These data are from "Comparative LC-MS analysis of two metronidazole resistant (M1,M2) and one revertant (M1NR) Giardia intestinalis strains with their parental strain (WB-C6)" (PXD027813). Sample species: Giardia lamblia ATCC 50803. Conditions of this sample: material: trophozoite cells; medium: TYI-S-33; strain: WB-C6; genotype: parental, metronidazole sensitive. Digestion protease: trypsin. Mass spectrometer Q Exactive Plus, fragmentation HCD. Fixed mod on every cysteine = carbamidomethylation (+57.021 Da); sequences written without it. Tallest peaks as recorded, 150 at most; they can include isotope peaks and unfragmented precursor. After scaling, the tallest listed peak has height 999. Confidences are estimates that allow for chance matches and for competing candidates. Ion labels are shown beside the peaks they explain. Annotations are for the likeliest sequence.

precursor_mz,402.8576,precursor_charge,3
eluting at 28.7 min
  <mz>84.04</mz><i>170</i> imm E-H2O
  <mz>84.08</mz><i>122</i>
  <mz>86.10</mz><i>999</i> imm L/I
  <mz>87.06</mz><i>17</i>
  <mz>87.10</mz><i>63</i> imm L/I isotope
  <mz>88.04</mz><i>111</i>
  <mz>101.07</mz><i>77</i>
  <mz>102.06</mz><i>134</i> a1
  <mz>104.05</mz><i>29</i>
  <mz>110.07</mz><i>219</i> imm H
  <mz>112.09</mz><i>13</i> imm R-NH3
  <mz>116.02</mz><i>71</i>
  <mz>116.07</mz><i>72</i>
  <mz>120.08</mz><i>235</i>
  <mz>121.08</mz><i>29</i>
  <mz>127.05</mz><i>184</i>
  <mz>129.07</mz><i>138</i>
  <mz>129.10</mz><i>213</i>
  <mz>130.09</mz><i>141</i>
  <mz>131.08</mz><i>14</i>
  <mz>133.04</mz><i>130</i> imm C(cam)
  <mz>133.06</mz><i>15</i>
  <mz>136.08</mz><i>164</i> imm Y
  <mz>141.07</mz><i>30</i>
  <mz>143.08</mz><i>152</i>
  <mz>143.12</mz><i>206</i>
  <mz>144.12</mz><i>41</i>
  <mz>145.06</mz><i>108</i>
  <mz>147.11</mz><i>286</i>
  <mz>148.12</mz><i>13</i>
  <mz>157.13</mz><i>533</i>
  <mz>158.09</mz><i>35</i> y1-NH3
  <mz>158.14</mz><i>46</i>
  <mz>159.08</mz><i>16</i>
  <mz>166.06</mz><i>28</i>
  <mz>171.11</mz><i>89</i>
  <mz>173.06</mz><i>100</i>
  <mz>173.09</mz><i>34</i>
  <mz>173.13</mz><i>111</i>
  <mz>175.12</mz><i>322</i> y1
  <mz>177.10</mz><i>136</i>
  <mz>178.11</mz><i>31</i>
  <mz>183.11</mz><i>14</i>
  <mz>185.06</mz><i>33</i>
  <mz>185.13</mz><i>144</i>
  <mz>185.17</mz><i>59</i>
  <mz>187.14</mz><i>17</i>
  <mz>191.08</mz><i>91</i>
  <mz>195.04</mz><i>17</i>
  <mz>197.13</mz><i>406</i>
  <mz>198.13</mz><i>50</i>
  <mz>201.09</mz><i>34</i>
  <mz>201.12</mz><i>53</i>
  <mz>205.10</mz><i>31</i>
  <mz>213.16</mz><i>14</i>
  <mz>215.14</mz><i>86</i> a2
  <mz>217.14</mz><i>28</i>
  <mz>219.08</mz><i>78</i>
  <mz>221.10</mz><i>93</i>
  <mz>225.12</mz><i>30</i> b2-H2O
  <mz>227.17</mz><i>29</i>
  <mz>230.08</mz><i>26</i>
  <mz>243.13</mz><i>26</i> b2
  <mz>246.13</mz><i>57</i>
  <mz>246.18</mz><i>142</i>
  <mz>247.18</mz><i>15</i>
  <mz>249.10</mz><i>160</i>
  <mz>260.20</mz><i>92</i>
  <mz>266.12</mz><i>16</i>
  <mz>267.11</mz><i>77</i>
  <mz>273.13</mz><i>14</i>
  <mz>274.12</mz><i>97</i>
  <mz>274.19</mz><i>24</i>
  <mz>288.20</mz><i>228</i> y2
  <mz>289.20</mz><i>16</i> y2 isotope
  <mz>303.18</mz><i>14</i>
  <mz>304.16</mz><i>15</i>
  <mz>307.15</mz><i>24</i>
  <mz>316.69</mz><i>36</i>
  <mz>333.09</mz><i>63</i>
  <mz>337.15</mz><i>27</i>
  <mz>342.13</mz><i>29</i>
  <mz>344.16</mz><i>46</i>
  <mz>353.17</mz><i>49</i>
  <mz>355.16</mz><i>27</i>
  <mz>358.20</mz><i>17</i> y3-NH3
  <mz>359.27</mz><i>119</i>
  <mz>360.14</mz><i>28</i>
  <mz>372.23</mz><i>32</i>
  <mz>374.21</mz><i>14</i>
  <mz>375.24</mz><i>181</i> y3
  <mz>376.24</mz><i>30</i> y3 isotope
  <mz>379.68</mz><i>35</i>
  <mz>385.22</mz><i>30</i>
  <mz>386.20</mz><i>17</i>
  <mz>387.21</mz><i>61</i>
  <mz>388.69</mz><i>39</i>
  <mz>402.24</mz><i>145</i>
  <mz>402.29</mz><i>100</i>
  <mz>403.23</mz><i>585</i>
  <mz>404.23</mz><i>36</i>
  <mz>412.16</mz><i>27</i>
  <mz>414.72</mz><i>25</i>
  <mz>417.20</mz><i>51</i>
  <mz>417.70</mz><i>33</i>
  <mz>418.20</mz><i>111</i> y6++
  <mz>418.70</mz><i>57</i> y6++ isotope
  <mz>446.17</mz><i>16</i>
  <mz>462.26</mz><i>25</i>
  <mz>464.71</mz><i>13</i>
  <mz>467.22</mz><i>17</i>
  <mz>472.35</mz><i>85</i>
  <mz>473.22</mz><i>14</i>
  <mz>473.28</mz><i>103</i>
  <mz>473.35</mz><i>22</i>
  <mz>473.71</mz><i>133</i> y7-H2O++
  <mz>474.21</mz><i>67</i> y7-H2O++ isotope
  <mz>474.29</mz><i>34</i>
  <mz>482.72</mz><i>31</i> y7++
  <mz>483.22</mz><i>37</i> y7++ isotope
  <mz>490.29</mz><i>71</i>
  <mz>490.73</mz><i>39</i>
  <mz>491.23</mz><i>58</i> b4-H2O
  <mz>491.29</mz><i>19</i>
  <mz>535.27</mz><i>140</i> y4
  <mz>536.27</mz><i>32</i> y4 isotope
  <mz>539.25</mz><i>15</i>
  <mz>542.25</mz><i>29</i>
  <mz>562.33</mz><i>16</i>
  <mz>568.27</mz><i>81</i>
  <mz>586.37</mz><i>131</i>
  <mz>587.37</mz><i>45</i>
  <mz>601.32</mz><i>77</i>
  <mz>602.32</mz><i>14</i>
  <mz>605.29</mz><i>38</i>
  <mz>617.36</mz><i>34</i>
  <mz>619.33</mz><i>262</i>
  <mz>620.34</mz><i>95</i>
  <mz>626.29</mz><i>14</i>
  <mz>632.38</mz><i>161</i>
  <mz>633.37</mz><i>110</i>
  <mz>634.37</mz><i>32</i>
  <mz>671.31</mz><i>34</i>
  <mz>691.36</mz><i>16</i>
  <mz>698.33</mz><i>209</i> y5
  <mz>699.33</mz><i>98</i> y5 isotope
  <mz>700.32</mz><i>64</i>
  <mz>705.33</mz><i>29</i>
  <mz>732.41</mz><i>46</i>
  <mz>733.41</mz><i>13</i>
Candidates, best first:
1. EIEHYCSIR: 99%
Modified residues: only the fixed ones | Elemental formula: C51H79N15O17S | Theoretical neutral mass: 1205.5499 Da | Error: +0.9 ppm | Cleavages seen: 7 of 8 | From protein: Long chain fatty acid CoA ligase (GL50803_00113892, A8B690) | Location: 380-388 | Order not shown by the fragments: E1-I2
Likely interfering peptide: GDCIIVK (2+), giving y1 147.11, b2 173.06, y2 246.18, b3 333.09, y3 359.27, b4 446.17, y4 472.35, y5 632.38